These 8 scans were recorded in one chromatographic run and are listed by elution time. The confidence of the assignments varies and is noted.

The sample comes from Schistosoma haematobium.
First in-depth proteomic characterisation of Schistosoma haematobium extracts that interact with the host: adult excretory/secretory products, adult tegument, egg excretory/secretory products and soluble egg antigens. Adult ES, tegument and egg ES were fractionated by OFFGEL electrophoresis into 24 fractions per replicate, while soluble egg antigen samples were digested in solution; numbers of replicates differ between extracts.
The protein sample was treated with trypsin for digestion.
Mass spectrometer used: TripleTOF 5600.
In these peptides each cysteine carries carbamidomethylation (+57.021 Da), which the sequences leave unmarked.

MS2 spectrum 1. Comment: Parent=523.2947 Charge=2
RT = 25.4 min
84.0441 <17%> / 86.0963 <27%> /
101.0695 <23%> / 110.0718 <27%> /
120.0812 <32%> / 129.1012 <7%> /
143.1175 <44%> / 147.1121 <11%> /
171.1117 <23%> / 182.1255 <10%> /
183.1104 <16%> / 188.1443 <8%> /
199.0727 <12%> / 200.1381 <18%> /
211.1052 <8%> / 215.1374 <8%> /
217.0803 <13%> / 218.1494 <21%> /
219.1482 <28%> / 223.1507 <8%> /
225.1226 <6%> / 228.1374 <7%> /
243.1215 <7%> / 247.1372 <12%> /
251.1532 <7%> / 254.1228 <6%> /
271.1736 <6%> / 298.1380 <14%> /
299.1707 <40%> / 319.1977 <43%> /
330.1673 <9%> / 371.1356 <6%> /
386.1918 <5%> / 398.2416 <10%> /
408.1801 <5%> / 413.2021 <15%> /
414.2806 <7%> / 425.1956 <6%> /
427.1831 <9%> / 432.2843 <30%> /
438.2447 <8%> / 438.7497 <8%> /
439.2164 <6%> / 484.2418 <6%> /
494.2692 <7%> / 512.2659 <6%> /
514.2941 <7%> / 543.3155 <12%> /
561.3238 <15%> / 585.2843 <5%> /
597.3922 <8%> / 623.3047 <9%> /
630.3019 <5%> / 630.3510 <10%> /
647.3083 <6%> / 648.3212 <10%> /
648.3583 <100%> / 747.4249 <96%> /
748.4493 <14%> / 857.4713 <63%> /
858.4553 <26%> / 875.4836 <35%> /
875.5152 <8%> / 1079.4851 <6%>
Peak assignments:
147.11	y1+
218.15	y2+
319.20	y3+
432.28	y4+
561.32	y5+
648.36	y6+
747.42	y7+
875.48	y8+
438.24	y8++
171.11	b2+
299.17	b3+
398.24	b4+
129.10	y1-H2O+
200.14	y2-H2O+
543.32	y5-H2O+
630.35	y6-H2O+
857.47	y8-H2O+
858.46	y8-NH3+
143.12	a2+
271.17	a3+
514.29	parent-H2O++
199.07	int SE-H2O
215.14	int LT
217.08	int SE
228.14	int QV
330.17	int SEL
84.04	immonium E-H2O
86.10	immonium L/I
101.07	immonium Q
Peptide matches:
1) GLQVSELTAK: 0.99
Observed mass: 1044.575 Da

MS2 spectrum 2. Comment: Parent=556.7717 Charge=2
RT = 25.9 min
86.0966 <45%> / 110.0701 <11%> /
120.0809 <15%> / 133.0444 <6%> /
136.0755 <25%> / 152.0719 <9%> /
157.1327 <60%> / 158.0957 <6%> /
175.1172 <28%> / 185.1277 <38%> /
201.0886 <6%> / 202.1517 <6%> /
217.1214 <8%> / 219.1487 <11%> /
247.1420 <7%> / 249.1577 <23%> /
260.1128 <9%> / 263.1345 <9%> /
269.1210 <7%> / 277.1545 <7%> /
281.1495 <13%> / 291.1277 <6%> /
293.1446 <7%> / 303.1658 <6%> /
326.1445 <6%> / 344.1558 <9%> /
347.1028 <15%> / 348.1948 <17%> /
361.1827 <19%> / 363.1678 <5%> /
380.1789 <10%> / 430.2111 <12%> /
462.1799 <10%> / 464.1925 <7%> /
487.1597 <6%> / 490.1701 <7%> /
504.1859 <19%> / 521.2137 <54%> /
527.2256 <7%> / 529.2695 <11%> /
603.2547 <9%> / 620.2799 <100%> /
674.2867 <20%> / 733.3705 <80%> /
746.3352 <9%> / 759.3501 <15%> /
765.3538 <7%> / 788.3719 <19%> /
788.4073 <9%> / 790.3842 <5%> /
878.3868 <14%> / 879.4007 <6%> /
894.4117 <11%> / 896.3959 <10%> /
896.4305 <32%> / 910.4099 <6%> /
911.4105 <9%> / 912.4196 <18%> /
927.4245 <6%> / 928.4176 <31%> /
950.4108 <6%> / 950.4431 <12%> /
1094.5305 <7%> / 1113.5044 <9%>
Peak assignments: nothing assigned
Peptide matches: unknown
Observed mass: 1111.529 Da

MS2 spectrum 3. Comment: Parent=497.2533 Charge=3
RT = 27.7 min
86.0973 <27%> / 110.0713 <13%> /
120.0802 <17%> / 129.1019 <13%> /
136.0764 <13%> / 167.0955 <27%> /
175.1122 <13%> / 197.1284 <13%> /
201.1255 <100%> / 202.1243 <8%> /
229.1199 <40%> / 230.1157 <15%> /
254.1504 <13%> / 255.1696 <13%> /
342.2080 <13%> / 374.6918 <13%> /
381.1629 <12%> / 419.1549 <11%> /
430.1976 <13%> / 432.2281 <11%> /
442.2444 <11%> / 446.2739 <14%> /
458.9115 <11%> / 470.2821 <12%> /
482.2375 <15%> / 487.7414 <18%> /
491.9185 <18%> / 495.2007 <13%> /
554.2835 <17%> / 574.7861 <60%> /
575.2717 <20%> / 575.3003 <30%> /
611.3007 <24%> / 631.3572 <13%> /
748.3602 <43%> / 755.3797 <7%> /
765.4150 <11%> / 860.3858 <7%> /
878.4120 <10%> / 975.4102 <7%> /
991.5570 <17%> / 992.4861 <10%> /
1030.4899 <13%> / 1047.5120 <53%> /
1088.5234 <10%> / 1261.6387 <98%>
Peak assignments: nothing assigned
Peptide matches: not identified
Observed mass: 1488.738 Da

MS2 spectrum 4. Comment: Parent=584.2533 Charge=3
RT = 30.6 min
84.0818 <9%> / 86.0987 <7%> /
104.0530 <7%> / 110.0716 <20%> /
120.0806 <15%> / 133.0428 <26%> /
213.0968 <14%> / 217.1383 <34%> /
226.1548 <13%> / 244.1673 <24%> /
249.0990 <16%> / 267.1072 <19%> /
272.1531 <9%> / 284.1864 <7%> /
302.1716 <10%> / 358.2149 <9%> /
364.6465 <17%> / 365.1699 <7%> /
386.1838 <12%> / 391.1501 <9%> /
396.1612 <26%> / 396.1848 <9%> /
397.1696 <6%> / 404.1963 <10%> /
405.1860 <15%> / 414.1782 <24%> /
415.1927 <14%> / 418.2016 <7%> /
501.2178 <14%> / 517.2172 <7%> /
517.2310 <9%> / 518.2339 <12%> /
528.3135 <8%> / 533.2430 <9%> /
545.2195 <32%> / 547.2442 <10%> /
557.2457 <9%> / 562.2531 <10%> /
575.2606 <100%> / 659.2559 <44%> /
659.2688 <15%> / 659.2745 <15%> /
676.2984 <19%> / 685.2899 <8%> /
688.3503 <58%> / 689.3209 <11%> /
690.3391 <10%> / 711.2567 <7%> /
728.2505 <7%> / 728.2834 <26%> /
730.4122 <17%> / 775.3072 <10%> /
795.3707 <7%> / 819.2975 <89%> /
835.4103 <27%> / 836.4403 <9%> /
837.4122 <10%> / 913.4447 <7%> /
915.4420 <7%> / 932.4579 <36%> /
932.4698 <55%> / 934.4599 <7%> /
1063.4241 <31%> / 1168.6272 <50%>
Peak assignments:
244.17	y2+
404.20	y3+
518.23	y4+
575.26	y5+
688.35	y6+
835.41	y7+
418.20	y7++
932.47	y8+
267.11	b2+
414.18	b3+
545.22	b4+
659.26	b5+
819.30	b6+
1063.42	b8+
226.15	y2-H2O+
501.22	y4-NH3+
915.44	y8-NH3+
249.10	b2-H2O+
396.16	b3-H2O+
386.18	a3+
517.22	a4+
358.21	int PFL
84.08	immonium K-NH3
86.10	immonium L/I
104.05	immonium M
110.07	immonium H
120.08	immonium F
133.04	immonium C(cam)
397.17	b3-H2O+ isotope
Peptide matches:
1) HEFMNCPFLGNCPK: 0.99
Observed mass: 1749.738 Da

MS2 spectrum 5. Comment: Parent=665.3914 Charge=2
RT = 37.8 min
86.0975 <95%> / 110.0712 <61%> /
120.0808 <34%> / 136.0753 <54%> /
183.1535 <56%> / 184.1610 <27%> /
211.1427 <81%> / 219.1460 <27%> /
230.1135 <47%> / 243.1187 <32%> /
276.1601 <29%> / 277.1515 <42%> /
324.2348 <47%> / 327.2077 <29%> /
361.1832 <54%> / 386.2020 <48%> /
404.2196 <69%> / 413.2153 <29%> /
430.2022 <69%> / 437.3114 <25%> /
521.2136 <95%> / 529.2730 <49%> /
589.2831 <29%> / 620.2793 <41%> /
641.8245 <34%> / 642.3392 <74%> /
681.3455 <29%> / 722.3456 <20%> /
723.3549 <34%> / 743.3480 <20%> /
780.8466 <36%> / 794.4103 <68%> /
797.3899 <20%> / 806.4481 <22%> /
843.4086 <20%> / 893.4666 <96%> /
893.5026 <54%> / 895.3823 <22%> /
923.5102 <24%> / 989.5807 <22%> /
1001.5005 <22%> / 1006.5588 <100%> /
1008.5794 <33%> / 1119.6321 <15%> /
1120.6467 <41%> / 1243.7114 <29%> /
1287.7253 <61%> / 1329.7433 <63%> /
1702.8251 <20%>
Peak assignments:
276.16	y2+
404.22	y3+
794.41	y6+
893.47	y7+
1006.56	y8+
1119.63	y9+
211.14	b2+
324.23	b3+
437.31	b4+
386.20	y3-H2O+
183.15	a2+
327.21	int IVN
86.10	immonium L/I
136.08	immonium Y
Peptide matches:
1) LPLIVNYIQEK: 0.95
Observed mass: 1328.768 Da

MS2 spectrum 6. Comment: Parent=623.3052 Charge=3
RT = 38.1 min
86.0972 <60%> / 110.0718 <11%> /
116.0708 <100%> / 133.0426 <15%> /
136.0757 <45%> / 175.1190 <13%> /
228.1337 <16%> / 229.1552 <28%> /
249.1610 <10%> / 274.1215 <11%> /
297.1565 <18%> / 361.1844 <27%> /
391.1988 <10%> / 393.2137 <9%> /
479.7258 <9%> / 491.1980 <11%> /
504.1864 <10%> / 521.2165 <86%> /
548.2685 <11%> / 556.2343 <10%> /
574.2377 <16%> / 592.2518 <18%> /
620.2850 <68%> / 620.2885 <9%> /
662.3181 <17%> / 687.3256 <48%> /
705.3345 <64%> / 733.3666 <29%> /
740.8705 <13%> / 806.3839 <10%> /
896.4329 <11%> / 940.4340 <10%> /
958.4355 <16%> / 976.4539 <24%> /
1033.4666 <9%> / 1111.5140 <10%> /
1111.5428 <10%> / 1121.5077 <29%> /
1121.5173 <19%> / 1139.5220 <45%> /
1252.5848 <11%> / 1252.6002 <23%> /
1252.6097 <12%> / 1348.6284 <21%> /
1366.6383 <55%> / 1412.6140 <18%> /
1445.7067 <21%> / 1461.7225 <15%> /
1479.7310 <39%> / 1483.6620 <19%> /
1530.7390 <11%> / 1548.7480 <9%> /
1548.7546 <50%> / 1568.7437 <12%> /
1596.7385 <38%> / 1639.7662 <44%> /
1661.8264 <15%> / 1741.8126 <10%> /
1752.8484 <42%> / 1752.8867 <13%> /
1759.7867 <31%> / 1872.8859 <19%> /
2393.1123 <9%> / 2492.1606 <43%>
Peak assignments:
116.07	y1+
229.16	y2+
491.20	b4+
592.25	b5+
705.33	b6+
976.45	b9+
1139.52	b10+
1252.60	b11+
1366.64	b12+
1479.73	b13+
1639.77	b14+
1752.85	b15+
574.24	b5-H2O+
687.33	b6-H2O+
958.44	b9-H2O+
479.73	b9-H2O++
1121.51	b10-H2O+
1348.63	b12-H2O+
1461.72	b13-H2O+
1111.51	a10+
228.13	int LN
274.12	int LC
391.20	int YLN
548.27	int PSSYL
662.32	int PSSYLN
86.10	immonium L/I
110.07	immonium H
133.04	immonium C(cam)
136.08	immonium Y
Peptide matches:
1) ESHHTLPSSYLNLCLP: 0.99
Observed mass: 1866.894 Da

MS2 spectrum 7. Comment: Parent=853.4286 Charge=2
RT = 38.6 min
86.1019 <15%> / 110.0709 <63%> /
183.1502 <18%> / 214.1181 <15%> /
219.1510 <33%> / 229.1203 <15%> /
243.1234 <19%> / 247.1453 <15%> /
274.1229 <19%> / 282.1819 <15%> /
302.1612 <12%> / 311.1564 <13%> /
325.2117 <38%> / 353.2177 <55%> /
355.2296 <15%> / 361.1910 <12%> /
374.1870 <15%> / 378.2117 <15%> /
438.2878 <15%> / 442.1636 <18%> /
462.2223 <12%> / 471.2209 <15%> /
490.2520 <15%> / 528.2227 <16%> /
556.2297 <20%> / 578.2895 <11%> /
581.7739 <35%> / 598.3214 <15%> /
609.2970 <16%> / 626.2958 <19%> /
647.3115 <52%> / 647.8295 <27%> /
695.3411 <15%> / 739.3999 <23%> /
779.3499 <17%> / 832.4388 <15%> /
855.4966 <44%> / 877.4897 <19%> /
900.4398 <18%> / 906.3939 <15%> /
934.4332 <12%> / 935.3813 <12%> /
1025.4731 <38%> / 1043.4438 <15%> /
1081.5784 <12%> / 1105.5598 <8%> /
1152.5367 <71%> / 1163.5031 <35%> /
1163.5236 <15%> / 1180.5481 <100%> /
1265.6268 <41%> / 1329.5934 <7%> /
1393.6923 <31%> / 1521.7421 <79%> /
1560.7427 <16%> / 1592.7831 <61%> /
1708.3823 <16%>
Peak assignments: nothing assigned
Peptide matches: unassigned
Observed mass: 1704.843 Da

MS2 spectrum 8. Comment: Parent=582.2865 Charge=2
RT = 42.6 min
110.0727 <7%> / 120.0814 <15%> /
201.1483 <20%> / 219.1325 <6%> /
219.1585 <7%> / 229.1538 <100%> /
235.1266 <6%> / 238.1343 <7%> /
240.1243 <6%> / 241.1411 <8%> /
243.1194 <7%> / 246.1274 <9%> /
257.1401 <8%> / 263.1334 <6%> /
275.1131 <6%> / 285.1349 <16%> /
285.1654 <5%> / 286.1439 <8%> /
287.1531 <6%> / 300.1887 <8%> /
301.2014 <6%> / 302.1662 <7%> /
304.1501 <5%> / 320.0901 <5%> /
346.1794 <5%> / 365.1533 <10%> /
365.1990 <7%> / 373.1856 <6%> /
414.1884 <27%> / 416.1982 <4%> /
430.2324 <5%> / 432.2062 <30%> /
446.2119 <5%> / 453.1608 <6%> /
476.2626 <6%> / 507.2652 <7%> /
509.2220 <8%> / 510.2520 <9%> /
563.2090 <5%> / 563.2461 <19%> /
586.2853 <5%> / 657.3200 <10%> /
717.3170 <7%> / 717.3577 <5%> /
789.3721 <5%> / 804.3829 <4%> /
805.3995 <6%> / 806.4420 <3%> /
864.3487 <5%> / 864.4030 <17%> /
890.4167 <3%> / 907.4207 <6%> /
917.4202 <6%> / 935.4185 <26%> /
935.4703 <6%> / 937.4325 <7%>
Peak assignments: nothing assigned
Peptide matches: unknown
Observed mass: 1162.558 Da